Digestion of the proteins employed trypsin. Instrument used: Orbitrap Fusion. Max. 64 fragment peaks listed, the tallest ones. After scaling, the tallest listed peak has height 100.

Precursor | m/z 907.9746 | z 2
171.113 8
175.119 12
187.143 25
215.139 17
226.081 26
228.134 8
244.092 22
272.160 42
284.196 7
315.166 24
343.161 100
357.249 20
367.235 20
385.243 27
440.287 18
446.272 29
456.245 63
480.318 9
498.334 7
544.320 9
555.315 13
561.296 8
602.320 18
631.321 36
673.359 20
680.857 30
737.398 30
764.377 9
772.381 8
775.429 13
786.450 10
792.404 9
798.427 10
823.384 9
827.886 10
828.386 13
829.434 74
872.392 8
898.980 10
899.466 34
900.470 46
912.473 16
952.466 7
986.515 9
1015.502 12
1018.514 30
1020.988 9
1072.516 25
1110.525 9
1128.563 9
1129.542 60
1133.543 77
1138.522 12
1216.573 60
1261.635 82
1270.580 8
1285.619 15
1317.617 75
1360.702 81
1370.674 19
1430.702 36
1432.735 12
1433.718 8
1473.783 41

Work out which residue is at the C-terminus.
Arginine [R].

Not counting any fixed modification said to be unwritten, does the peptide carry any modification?
No, none.

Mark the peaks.
175.12: y1; 544.32: y5; 829.43: y8; 900.47: y9; 1015.50: y10; 1072.52: y11; 1129.54: y12; 1216.57: y13; 1317.62: y14; 1430.70: y15; 215.14: b2; 272.16: b3; 385.24: b4; 498.33: b5; 986.52: b11; 792.40: y17-NH3^2+; 367.24: b4-H2O; 480.32: b5-H2O; 187.14: a2; 357.25: a4; 898.98: precursor-H2O^2+; 899.47: precursor-NH3^2+; 244.09: internal-GDA; 284.20: internal-IGI

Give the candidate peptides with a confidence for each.
TIGILTSGGDAPGMNAAIR (prob. 99%)

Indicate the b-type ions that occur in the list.
b2, b3, b4, b5 and b11.

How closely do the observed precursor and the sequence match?
Theoretical m/z 907.9751; mass error -0.5 ppm.

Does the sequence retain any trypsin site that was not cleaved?
No missed sites.

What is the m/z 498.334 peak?
m/z 498.334 is assigned as b5, that is, the first 5 residues (TIGIL), charge 1+.